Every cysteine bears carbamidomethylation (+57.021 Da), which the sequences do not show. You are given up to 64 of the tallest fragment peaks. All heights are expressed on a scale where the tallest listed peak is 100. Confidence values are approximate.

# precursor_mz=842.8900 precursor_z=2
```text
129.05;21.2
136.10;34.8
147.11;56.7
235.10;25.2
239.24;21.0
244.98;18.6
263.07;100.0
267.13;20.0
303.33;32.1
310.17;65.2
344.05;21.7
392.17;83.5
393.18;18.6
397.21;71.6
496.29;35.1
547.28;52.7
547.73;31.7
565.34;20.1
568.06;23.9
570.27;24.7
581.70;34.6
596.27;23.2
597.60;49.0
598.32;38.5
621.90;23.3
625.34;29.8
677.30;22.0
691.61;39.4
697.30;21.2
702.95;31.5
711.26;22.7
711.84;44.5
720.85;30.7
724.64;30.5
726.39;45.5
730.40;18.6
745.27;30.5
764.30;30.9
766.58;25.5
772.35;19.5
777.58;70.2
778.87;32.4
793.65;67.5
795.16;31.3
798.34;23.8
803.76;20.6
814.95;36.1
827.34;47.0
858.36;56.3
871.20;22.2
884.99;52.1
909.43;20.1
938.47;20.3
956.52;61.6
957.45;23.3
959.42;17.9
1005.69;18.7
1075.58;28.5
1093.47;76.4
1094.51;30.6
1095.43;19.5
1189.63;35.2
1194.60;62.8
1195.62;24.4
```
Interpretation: FDEVTHETTEVSYK, probability 0.99
Mods: none; Mass error: +1.6 ppm; Cleavages seen: 12 of 13; Organism: Trichodesmium erythraeum; Stretches of unproven order: F1-D2
What each peak is: 147.11 y1+ +K, 310.17 y2+ +Y, 397.21 y3+ +S, 496.29 y4+ +V, 625.34 y5+ +E, 726.39 y6+ +T, 827.34 y7+ +T, 956.52 y8+ +E, 1093.47 y9+ +H, 547.28 y9++, 1194.60 y10+ +T, 711.84 y12++ +EV, 263.07 b2+ +FD, 392.17 b3+ +E, 858.36 b7+, 959.42 b8+ +T, 1189.63 b10+ +TE, 129.05 y1-H2O+, 938.47 y8-H2O+, 1075.58 y9-H2O+, 244.98 b2-H2O+, 711.26 b6-H2O+, 235.10 a2+, 136.10 imm Y, 393.18 b3+ iso1, 957.45 y8+ iso1, 1094.51 y9+ iso1, 1195.62 y10+ iso1

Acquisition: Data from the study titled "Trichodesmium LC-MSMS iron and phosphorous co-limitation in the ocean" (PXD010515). Source organism: Trichodesmium erythraeum IMS101. Sample conditions: strain: IMS101. The proteins had been digested by trypsin. Instrument | Orbitrap Fusion. Fragment tolerance: 0.5 m/z.